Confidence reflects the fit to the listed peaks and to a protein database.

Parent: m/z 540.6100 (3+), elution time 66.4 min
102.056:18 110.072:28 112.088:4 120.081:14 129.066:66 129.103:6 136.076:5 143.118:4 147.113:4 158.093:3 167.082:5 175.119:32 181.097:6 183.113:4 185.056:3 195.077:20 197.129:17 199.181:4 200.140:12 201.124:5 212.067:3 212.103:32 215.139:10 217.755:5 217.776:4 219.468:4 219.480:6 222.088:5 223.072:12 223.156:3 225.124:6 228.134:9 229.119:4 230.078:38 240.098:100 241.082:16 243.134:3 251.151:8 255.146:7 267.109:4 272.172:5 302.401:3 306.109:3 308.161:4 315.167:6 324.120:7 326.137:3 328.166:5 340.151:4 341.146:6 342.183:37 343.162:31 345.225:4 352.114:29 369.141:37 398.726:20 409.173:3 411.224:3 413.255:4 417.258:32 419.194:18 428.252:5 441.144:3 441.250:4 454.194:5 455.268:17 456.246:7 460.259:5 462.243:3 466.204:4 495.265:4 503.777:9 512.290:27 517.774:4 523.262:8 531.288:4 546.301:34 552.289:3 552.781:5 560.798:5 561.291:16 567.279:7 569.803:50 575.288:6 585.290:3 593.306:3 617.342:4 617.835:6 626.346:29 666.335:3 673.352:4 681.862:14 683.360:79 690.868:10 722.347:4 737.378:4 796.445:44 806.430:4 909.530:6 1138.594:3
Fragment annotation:
175.119: y(1) +R
417.258: y(2) +K[GG]
546.301: y(3) +E
683.360: y(4) +H
342.183: y(4)++
796.445: y(5) +L
398.726: y(5)++
909.530: y(6) +L
455.268: y(6)++
512.290: y(7)++ +N
1138.594: y(8) +D
569.803: y(8)++
626.346: y(9)++ +L
690.868: y(10)++ +E
240.098: b(2) +[Gln->pyro-Glu]-QQ
369.141: b(3) +E
158.093: y(1)-NH3
666.335: y(4)-NH3
503.777: y(7)-NH3++
560.798: y(8)-H2O++
561.291: y(8)-NH3++
617.342: y(9)-H2O++
617.835: y(9)-NH3++
681.862: y(10)-H2O++
222.088: b(2)-H2O
223.072: b(2)-NH3
352.114: b(3)-NH3
212.103: a(2)
341.146: a(3)
200.140: int(NL-CO)
201.124: int(LD-CO)
215.139: int(EL-CO)
223.156: int(LH-CO)
225.124: int(EL-H2O)
228.134: int(NL)
229.119: int(LD)
230.078: int(DN)
243.134: int(EL)
251.151: int(LH)
267.109: int(HE)
343.162: int(LDN)
456.246: int(LDNL)
102.056: Imm-E
110.072: Imm-H
112.088: Imm-R-NH3
Sequence: [Gln->pyro-Glu]-QQELDNLLHEK[GG]R (0.99)
Modifications: cyclisation to pyroglutamate on the N-terminus and a diglycine remnant of ubiquitin on K11; Molecular formula: C68H110N22O24; Error: +1.1 ppm; Explained intensity: 71%; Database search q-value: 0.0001; Protein: Transducin beta-like protein 3 (TBL3, Q12788); Residues: 654-665; Neutral mass: 1618.808 Da; Stretches of unproven order: Q1-Q2

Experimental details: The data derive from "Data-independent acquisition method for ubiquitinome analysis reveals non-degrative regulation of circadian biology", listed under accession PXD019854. Taxon: Homo sapiens. Sample conditions: strain: U2OS; material: cells; treatment: MG132 (proteasome inhibitor); dose: 10 µM; time: 4 h; medium: DMEM with 10% fetal bovine serum; extract: diGly (K-ε-GG) antibody enrichment; fraction: pool P1. Enzymatic digestion was performed using trypsin. Measured on Q Exactive (HCD).